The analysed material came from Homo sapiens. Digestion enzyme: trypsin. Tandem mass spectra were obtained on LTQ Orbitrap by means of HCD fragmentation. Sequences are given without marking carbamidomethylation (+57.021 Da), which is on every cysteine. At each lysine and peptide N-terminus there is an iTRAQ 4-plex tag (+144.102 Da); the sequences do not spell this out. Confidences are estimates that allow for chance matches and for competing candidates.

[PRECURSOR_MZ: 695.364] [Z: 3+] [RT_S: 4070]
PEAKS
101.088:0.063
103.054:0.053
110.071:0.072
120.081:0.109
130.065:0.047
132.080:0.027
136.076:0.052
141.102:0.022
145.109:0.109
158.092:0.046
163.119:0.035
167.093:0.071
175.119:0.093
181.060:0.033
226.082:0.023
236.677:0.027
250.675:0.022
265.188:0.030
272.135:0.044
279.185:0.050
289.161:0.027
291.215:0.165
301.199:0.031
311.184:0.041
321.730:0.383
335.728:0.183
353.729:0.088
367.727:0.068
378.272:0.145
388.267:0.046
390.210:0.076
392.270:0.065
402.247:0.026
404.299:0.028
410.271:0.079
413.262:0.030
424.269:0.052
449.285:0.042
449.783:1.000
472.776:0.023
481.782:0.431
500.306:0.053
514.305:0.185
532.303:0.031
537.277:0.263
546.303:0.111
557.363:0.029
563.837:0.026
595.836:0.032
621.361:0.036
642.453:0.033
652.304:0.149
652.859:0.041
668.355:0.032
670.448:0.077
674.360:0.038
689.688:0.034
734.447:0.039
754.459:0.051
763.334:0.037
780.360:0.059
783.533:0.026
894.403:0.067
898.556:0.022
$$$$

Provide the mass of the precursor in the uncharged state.
Result 2083.070 Da; calc: (m/z − 1.00728) × 3.

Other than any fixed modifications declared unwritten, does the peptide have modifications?
Yes, the peptide has oxidation on M1.

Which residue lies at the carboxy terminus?
Residue: arginine (R).

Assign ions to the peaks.
175.119 (y1 +R), 289.161 (y2 +N), 390.210 (y3 +T), 537.277 (y4 +F), 652.304 (y5 +D), 780.360 (y6 +Q), 894.403 (y7 +N), 621.361 (b3 +M[Oxidation]KG), 311.184 (b3++), 734.447 (b4 +L), 367.727 (b4++), 424.269 (b5++ +I), 481.782 (b6++ +D), 546.303 (b7++ +E), 595.836 (b8++ +V), 652.859 (b9++ +N), 158.092 (y1-NH3), 272.135 (y2-NH3), 763.334 (y6-NH3), 557.363 (b3-CH4SO), 670.448 (b4-CH4SO), 783.533 (b5-CH4SO), 898.556 (b6-CH4SO), 472.776 (b6-H2O++), 689.688 (p-NH3+++), 120.081 (F immonium), 145.109 (intact tag)

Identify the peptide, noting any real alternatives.
M[Oxidation]KGLIDEVNQDFTNR (near certain)

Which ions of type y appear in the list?
y1, y2, y3, y4, y5, y6 and y7.

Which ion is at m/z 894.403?
m/z 894.403 is due to y7, that is, the last 7 residues (NQDFTNR), charge 1+.

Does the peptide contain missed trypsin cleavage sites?
Cleavage did not occur after K2; the total is 1.

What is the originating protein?
Fibrinogen alpha chain (FGA, P02671), residues 70 to 84.